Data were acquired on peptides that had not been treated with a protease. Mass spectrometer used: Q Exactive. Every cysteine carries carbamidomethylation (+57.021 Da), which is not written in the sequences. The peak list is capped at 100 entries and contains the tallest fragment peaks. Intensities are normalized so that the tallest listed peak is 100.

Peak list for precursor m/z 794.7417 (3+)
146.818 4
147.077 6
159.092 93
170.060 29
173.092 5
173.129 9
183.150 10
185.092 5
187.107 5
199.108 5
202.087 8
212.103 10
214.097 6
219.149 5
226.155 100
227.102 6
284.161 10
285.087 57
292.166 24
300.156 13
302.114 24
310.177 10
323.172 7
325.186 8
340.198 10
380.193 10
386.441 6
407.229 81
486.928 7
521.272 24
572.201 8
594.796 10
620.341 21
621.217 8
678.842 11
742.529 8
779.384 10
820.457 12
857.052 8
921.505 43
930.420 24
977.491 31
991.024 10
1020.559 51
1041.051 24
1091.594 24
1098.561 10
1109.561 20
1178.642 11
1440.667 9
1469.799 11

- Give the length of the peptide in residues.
  21 residues.

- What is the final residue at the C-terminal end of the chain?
  Tyrosine, symbol Y.

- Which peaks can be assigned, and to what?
  310.177,y2 +KY
407.229,y3 +P
521.272,y4 +N
620.341,y5 +V
820.457,y7 +TV
921.505,y8 +T
1178.642,y11 +SAV
1469.799,y13 +YK
1041.051,y19++
1098.561,y20++ +D
302.114,b2 +WD
292.166,y2-H2O
147.077,y2-NH3++
212.103,internal NP
226.155,internal PK
325.186,internal NPI
340.198,internal NPK
159.092,W immonium

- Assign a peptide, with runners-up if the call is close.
  WDTGENPIYKSAVTTVVNPKY
ID confidence: secure
Other candidates: nothing close

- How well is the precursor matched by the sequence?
  Calculation gives m/z 794.7374, hence an error of +5.4 ppm.

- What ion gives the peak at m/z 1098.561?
  The peak at m/z 1098.561 is y20++: the last 20 residues (DTGENPIYKSAVTTVVNPKY), charge 2+.

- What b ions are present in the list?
  b2.